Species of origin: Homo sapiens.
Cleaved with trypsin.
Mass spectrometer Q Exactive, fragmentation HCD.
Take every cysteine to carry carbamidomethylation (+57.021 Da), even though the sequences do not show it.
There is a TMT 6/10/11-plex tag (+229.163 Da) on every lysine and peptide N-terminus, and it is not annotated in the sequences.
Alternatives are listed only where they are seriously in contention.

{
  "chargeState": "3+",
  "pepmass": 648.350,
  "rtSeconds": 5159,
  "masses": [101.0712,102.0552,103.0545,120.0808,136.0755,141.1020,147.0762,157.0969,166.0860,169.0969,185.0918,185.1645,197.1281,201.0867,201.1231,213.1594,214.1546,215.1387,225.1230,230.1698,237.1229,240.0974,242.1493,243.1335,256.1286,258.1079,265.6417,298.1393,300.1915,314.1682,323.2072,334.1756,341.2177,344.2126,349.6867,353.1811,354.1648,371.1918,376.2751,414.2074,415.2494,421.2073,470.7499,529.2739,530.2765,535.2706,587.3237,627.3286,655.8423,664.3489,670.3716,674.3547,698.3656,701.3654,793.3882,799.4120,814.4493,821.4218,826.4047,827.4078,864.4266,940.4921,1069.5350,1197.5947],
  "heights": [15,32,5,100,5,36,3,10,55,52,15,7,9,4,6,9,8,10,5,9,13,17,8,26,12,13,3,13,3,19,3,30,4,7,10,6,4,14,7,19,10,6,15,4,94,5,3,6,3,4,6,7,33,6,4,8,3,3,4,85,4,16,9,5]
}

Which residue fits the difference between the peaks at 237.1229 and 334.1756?
Gap of 97.0527 observed, consistent with residue mass 97.0528 for proline (P).

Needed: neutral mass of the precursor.
Mass (neutral) 1942.028 Da, computed as (m/z − 1.00728) × 3.

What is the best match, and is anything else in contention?
NADPAELEQIVLSPAF
Probability correct: 0.99
Close rivals: nothing close

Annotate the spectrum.
* 120.0808 = Imm-F
* 530.2765 = b3
* 827.4078 = b6
* 166.0860 = y1
* 169.0969 = internal-PA
* 141.1020 = internal-PA-CO
* 698.3656 = b5
* 102.0552 = Imm-E
* 334.1756 = y3
* 243.1335 = internal-EL
* 314.1682 = internal-AEL
* 240.0974 = internal-EQ-H2O
* 940.4921 = b7
* 185.0918 = internal-SP
* 101.0712 = Imm-Q
* 371.1918 = internal-LEQ
* 258.1079 = internal-EQ
* 237.1229 = y2
* 298.1393 = internal-PAE
* 256.1286 = internal-SPA
* 415.2494 = b2
* 157.0969 = internal-SP-CO
* 215.1387 = internal-EL-CO
* 230.1698 = whole tag
* 213.1594 = internal-IV
* 1069.5350 = b8
* 242.1493 = internal-QI
* 214.1546 = internal-QI-CO
* 799.4120 = a6
* 344.2126 = b1
* 185.1645 = internal-IV-CO
* 627.3286 = b4
* 353.1811 = internal-LEQ-H2O
* 670.3716 = a5
* 201.1231 = internal-LS
* 421.2073 = y4
* 225.1230 = internal-EL-H2O
* 1197.5947 = b9
* 341.2177 = internal-QIV
* 201.0867 = internal-AE
* 300.1915 = internal-VLS